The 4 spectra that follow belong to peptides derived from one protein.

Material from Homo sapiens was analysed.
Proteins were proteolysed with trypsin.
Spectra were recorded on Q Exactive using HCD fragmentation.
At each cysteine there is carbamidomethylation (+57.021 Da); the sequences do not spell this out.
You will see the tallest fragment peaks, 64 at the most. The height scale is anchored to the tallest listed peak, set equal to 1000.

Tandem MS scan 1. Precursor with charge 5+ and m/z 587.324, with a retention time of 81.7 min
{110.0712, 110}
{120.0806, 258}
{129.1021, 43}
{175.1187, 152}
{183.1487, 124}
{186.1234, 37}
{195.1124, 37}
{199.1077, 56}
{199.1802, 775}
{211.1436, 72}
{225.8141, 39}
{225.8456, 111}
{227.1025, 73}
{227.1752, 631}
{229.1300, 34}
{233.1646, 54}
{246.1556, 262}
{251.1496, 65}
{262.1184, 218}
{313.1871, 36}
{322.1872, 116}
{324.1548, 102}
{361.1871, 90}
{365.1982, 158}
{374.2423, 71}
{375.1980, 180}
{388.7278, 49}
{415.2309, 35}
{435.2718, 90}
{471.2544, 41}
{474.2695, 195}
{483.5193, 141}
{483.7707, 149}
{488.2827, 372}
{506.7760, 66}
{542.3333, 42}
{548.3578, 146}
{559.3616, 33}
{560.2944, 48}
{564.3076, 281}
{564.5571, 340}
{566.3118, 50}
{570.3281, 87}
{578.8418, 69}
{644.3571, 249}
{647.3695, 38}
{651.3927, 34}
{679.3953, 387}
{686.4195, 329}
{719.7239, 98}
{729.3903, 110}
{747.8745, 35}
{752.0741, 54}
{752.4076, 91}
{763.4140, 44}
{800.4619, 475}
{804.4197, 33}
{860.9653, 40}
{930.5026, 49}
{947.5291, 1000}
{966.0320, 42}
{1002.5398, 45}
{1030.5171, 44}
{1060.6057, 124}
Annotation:
mz,ion
679.3953,b6
644.3571,y17+++
365.1982,y6++
548.3578,b5
322.1872,b3
729.3903,y6
110.0712,Imm-H
324.1548,internal PPE
719.7239,y19+++
752.4076,y20+++ isotope
435.2718,b4
251.1496,b2
752.0741,y20+++
388.7278,b7++
1002.5398,b9
1030.5171,y9
129.1021,y1-H2O
966.0320,y17++
860.9653,y15++
747.8745,y13++
804.4197,y14++
Interpretation: LHALLMPPEPIIIN[Deamidated]HVISVDPNDQKK
ID confidence: 95%
Runners-up: none

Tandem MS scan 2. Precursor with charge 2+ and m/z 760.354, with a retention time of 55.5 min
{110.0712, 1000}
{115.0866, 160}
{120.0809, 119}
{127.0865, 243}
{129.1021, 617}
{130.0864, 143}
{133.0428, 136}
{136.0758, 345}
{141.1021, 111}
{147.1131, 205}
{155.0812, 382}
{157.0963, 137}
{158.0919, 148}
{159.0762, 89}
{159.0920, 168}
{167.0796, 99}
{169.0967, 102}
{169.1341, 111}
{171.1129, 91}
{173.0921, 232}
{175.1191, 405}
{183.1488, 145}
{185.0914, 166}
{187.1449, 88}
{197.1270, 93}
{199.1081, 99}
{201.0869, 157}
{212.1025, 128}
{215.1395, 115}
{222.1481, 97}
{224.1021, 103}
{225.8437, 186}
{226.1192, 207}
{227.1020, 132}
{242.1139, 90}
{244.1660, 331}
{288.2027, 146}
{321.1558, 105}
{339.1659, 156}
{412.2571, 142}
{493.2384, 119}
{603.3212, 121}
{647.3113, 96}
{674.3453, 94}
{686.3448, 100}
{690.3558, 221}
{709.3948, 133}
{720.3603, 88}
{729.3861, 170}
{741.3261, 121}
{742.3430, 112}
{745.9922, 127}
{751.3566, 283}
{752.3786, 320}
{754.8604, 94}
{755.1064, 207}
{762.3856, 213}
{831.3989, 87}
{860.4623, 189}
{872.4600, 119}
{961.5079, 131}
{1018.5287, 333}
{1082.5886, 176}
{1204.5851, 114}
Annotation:
mz,ion
175.1191,y1
1018.5287,y9
173.0921,a2
690.3558,y5
860.4623,y7
159.0920,Imm-W
201.0869,b2
158.0919,y1-NH3
288.2027,y2
961.5079,y8
603.3212,y4
1204.5851,y11
Interpretation: AEDGEGTVASWELR
ID confidence: 99%
Runners-up: none

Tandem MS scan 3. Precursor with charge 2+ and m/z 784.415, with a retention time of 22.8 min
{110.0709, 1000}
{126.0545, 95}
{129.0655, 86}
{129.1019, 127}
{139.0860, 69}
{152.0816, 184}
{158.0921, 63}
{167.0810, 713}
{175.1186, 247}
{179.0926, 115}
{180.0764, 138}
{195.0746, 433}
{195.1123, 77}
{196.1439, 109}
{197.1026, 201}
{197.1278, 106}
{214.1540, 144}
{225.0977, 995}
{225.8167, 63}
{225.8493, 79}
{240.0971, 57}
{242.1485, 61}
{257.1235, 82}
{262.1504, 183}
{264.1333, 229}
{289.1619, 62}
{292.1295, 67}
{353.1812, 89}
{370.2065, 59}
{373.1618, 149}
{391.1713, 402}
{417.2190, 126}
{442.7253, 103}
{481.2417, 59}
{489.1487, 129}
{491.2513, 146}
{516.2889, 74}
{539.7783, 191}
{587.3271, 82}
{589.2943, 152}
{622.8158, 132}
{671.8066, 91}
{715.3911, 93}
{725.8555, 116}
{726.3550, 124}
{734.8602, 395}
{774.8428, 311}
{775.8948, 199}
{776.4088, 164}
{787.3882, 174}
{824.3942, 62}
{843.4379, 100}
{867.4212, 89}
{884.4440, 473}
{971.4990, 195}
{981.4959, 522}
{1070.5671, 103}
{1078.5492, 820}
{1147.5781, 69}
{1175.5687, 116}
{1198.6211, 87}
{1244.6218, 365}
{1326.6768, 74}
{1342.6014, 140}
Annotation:
mz,ion
981.4959,b8
175.1186,y1
775.8948,p-NH3++
971.4990,y8
214.1540,a2
417.2190,y3
1070.5671,y9
843.4379,y7
715.3911,y6
353.1812,b3-NH3
1198.6211,y10
587.3271,y5
1326.6768,y11
516.2889,y4
158.0921,y1-NH3
289.1619,y2
242.1485,b2
370.2065,b3
481.2417,b4-NH3
Interpretation: QIQQVQQQAVQNR
ID confidence: 99%
Runners-up: none

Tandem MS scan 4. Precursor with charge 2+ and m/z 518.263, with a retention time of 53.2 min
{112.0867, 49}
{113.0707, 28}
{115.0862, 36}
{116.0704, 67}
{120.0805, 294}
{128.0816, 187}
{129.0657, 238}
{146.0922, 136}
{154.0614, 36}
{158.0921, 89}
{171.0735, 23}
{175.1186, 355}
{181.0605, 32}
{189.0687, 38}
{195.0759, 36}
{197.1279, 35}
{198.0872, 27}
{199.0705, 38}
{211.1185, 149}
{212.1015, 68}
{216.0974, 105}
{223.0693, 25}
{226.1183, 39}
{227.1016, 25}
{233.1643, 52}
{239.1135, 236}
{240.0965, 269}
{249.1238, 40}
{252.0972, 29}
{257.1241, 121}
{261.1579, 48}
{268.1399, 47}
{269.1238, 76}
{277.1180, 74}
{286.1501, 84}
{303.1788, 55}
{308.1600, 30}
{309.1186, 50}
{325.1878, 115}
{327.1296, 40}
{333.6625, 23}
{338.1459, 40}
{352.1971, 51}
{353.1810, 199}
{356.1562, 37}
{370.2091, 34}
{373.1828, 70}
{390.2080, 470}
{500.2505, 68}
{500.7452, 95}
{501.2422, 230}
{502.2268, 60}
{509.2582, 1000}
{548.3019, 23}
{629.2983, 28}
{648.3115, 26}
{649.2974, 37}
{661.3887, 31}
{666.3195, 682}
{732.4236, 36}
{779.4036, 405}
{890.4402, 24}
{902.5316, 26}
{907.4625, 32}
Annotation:
mz,ion
509.2582,p-H2O++
666.3195,y5
390.2080,y3
779.4036,y6
175.1186,y1
120.0805,Imm-F
240.0965,b2-NH3
239.1135,b2-H2O
501.2422,y4-H2O
353.1810,b3-NH3
257.1241,b2
216.0974,internal SQ
158.0921,y1-NH3
286.1501,y2-NH3
277.1180,internal FE
373.1828,y3-NH3
500.2505,b4-NH3
502.2268,y4-NH3
303.1788,y2
233.1643,internal IF-CO
352.1971,b3-H2O
112.0867,Imm-R-NH3
261.1579,internal IF
249.1238,internal FE-CO
649.2974,y5-NH3
370.2091,b3
907.4625,y7
629.2983,b5-NH3
198.0872,internal SQ-H2O
648.3115,y5-H2O
890.4402,y7-NH3
333.6625,y5++
Interpretation: QQIFESQR
ID confidence: 99%
Runners-up: none

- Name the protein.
  SWI/SNF-related matrix-associated actin-dependent regulator of chromatin subfamily D member 1 (SMARCD1, Q96GM5).

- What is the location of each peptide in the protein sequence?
  QIQQVQQQAVQNR (107-119), AEDGEGTVASWELR (197-210), QQIFESQR (344-351), LHALLMPPEPIIINHVISVDPNDQKK (361-386).

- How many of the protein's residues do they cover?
  Sequence coverage is 12% (61 of 515 residues).